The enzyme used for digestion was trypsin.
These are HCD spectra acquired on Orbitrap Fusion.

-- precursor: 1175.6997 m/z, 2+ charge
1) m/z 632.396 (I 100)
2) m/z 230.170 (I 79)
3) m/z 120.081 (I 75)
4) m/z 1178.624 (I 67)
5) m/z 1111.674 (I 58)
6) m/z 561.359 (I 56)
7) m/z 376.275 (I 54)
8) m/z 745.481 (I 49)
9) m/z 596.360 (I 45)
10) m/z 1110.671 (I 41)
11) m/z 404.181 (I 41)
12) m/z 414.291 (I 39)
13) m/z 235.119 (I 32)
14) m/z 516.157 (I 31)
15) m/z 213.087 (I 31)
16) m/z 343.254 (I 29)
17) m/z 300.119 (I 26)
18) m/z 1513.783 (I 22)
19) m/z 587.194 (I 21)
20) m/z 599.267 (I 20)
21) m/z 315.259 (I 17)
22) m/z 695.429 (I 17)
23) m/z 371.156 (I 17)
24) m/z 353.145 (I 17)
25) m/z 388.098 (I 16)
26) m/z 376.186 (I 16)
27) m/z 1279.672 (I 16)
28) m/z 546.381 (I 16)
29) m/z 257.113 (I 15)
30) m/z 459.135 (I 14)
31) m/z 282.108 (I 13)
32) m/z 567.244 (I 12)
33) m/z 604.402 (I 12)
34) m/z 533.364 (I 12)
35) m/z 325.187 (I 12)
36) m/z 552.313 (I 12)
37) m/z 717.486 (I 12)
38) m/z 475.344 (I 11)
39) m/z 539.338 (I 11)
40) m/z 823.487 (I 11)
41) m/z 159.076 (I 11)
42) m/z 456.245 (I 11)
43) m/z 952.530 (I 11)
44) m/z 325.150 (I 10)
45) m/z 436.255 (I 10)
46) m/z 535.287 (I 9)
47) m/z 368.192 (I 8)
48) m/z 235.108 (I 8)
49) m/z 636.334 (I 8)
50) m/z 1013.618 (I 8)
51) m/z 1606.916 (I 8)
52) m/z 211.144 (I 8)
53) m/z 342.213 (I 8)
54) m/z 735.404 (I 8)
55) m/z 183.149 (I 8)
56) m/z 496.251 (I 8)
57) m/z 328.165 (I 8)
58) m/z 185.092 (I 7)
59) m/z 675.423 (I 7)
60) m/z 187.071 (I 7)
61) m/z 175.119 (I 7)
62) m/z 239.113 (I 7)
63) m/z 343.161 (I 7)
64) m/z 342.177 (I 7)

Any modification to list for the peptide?
Yes: a TMT 6/10/11-plex tag on the N-terminus and a TMT 6/10/11-plex tag on K18.

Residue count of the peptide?
18 residues in total.

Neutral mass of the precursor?
2349.385 Da, where the mass equals 2 times (m/z − 1.00728).

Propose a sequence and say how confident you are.
[TMT6plex]-IAFAIPAAQQPPLQEAVK[TMT6plex]
Posterior probability: 0.99

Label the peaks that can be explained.
376.275 is y1, 475.344 is y2, 546.381 is y3, 675.423 is y4, 1013.618 is y7, 1110.671 is y8, 343.254 is b1, 414.291 is b2, 561.359 is b3, 632.396 is b4, 745.481 is b5, 315.259 is a1, 533.364 is a3, 604.402 is a4, 717.486 is a5, 368.192 is int. PAAQ, 436.255 is int. QPPL, 496.251 is int. PAAQQ, 636.334 is int. PPLQEA, 120.081 is Imm-F, 230.170 is cleaved tag

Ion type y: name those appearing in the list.
y1, y2, y3, y4, y7 and y8.

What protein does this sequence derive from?
LD36566p (CG1532, Q7K0S8), residues 208 to 225; it is shared, with other genes numbering 1.

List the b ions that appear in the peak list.
b1, b2, b3, b4 and b5.